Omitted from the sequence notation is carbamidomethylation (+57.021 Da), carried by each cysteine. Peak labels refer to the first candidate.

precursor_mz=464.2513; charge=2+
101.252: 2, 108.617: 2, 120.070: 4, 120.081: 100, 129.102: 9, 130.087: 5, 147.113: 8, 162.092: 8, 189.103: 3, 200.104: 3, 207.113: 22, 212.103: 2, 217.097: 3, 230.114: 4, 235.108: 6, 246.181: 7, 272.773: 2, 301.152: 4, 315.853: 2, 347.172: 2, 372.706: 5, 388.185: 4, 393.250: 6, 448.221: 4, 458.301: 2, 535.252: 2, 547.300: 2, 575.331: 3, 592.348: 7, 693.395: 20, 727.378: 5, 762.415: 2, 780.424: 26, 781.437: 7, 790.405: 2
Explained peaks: 120.08 is imm(F), 780.42 is y7, 207.11 is a2, 693.40 is y6, 129.10 is y1-H2O, 147.11 is y1, 592.35 is y5, 246.18 is y2, 393.25 is y3, 235.11 is b2, 130.09 is y1-NH3, 230.11 is int. TQ, 301.15 is int. TQA, 448.22 is int. TQAF, 388.19 is int. STQA, 217.10 is b2-H2O, 200.10 is int. QA, 762.42 is y7-H2O, 347.17 is int. QAF, 212.10 is int. TQ-H2O, 535.25 is b5
Rank 1: FSTQAFVK, probability 0.99
Formula: C44H66N10O12; Error: +2.0 ppm; Matched intensity: 84%; From protein: Putative alpha-L-fucosidase (BV898_18464, A0A9X6NH89); Protein positions: 174-181; Precursor neutral mass: 926.488 Da; Order taken from the database: Q4-A5

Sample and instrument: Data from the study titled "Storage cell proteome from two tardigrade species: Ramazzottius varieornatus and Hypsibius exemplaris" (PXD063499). Organisms in this study: Ramazzottius varieornatus and Hypsibius exemplaris. Protease for the digest: trypsin. The mass spectrometer used was Orbitrap Exploris 480, with HCD as the fragmentation method.